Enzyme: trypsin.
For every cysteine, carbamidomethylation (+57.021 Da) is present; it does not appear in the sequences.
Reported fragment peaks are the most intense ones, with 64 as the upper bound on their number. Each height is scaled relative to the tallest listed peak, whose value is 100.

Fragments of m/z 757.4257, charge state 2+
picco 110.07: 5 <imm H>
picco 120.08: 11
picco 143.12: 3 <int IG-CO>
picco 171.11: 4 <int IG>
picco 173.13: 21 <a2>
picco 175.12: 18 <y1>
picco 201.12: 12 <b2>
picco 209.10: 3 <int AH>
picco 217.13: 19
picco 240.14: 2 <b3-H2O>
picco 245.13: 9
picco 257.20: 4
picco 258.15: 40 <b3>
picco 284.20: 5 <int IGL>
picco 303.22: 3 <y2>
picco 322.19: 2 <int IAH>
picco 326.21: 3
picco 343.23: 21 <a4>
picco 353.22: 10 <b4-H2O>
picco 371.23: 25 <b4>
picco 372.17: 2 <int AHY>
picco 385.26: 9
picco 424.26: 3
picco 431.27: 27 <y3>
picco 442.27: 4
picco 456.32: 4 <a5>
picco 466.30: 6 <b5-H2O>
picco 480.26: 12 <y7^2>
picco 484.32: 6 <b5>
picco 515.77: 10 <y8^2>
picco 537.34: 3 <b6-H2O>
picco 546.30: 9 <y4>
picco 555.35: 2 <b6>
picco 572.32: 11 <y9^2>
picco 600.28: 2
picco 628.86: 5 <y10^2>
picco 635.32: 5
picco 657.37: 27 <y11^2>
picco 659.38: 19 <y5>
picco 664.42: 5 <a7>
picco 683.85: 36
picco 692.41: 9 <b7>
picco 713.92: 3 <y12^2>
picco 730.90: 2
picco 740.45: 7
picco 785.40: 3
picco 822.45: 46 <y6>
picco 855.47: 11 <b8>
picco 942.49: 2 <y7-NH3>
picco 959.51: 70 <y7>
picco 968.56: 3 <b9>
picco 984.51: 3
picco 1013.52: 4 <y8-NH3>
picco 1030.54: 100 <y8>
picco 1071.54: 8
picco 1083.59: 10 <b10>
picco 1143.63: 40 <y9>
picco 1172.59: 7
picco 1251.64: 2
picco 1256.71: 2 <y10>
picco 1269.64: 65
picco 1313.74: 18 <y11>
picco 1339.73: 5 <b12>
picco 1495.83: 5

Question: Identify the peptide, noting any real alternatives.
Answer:
  SIGLIAHYLDQKR: 99%